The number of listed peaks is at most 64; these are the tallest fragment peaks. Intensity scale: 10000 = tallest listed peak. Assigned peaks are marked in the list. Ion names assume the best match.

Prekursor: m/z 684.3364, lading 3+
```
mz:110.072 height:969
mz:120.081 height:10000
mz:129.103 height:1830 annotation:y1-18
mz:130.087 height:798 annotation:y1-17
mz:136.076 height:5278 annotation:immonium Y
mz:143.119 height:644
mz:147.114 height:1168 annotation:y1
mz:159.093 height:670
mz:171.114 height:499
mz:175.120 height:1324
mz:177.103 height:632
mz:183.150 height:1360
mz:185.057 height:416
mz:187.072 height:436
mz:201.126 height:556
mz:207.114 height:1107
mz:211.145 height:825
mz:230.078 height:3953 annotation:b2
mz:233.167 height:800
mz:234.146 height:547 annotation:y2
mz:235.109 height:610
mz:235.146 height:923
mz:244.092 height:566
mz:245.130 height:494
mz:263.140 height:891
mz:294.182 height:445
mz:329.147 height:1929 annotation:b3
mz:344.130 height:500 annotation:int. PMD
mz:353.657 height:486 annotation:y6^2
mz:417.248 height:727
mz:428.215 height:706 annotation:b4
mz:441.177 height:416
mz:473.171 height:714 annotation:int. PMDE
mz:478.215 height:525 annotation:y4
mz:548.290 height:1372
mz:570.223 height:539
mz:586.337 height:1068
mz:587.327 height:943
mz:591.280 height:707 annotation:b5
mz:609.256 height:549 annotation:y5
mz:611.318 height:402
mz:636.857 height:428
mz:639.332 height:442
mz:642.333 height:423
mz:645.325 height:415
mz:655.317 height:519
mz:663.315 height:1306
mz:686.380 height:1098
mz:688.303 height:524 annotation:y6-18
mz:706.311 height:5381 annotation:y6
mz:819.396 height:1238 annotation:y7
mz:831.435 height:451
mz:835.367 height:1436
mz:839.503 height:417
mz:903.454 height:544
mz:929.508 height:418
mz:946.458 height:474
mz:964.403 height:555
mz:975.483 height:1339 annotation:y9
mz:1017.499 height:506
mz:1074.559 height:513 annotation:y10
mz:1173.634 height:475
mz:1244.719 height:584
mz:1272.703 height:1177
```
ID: DNVVYVASEVGVLPMDESK (50%); DNVVYVASEVGVIPMDESK (50%)
The sequence fits with Ile and with Leu.
Neutral mass: 2049.987 Da

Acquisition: Proteolytic enzyme: trypsin. Peptide fragmentation: HCD.